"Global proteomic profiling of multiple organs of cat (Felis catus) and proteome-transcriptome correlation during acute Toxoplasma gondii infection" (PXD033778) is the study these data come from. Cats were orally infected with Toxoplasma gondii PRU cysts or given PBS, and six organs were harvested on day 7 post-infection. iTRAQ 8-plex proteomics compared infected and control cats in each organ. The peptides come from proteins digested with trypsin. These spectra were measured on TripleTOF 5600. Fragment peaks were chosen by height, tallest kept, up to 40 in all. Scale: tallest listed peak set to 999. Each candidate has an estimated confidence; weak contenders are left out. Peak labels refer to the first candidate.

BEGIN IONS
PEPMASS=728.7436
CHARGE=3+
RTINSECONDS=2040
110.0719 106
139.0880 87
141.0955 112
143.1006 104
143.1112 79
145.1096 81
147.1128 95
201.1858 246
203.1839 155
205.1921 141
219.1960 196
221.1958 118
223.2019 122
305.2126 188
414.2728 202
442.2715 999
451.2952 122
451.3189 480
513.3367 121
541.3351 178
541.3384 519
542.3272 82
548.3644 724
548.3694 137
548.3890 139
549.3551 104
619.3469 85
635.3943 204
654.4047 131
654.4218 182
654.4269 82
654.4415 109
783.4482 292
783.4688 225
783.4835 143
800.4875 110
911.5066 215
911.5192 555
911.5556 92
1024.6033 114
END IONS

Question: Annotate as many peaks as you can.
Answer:
y1	451.32
y2	548.37
y3	635.39
b1	442.27
b2	541.34
b3	654.42
b4	783.47
b5	911.52
b6	1024.60
b9-H2O²⁺	619.35
a1	414.27
a2	513.34
H immonium	110.07
tag ion	305.21

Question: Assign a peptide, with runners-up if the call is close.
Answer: (+304.21)-HVIEQLSSGFFSPK(+304.21)
Probability: 0.99

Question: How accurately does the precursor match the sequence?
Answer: The calculated m/z is 728.7473, so the error is -5.1 ppm.

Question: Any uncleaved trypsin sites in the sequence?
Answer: No, none.